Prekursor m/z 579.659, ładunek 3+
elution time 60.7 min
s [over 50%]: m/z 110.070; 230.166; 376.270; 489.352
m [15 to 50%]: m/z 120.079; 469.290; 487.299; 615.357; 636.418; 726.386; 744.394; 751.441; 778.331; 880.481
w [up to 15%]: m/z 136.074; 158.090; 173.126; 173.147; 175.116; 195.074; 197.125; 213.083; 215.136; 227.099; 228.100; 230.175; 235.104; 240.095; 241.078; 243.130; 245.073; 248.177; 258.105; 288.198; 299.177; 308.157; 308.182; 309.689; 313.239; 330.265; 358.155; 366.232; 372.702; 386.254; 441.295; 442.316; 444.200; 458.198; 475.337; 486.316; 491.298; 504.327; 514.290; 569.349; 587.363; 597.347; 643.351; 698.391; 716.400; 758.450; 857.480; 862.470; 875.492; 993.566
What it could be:
* EK(tmt)QELEDFLK(tmt) - confident
Elemental formula: C73[13C]8H131N15[15N]2O24; Calculated mass: 1735.9762 Da; Intensity explained: 66%; From protein: Rab GTPase-binding effector protein 1 (Rabep1, O35551); Protein positions: 577-586; Measured neutral mass: 1735.955 Da; Stretches of unproven order: E1-K2
Explained peaks: [(120.079, "immonium F"), (215.136, "EL-28 internal"), (230.166, "intact tag"), (240.095, "QE-18 internal"), (243.130, "EL internal"), (245.073, "ED internal"), (258.105, "QE internal"), (299.177, "b3-18^2"), (308.182, "b3^2"), (358.155, "LED internal"), (372.702, "b4^2"), (376.270, "y1"), (469.290, "b2-18"), (486.316, "K(tmt)Q internal"), (487.299, "b2"), (489.352, "y2"), (587.363, "a3"), (597.347, "b3-18"), (615.357, "b3"), (636.418, "y3"), (716.400, "a4"), (726.386, "b4-18"), (744.394, "b4"), (751.441, "y4"), (857.480, "b5"), (862.470, "y5-18"), (880.481, "y5"), (993.566, "y6")]

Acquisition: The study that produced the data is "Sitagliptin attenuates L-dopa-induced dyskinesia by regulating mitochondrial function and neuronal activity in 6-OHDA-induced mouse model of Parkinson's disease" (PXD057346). Sample source (organism): Mus musculus. The sample: run type: fraction series; material: striatum; mixed conditions: vehicle + L-dopa and sitagliptin + L-dopa; fraction: fraction 09. The peptides result from digestion with trypsin. Acquisition: HCD on Orbitrap Exploris 240.